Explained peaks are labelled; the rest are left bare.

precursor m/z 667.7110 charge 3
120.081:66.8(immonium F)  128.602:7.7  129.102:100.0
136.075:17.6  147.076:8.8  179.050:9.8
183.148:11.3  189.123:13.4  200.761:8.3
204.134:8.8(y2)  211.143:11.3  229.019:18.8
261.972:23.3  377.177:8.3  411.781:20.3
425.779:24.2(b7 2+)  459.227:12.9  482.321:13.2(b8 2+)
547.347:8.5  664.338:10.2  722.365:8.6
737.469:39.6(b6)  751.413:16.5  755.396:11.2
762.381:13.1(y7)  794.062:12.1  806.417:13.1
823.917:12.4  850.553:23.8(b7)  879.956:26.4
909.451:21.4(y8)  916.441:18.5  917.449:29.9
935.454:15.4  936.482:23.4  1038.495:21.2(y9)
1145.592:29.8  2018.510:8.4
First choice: KRLPLEILEFVQEAMKG
Confidence in the match: good
Modified residues: none; Chemical formula: C91H153N23O25S; Monoisotopic mass: 2000.1129 Da; Precursor mass error: -0.8 ppm; Matched intensity: 31%; From protein: 1-phosphatidylinositol 4,5-bisphosphate phosphodiesterase beta-1 (PLCB1, Q9NQ66); Protein positions: 1155-1171; Neutral mass: 2000.111 Da; Order taken from the database: K1-E6, V11-M15, K16-G17

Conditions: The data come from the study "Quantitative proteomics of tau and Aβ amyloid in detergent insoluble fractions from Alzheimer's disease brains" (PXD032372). Origin (species): Homo sapiens. Sample conditions: material: frontal cortex; clinical group: Alzheimer's disease. The proteins had been digested by Lys-N. Precursors were fragmented using HCD; instrument: Orbitrap Eclipse.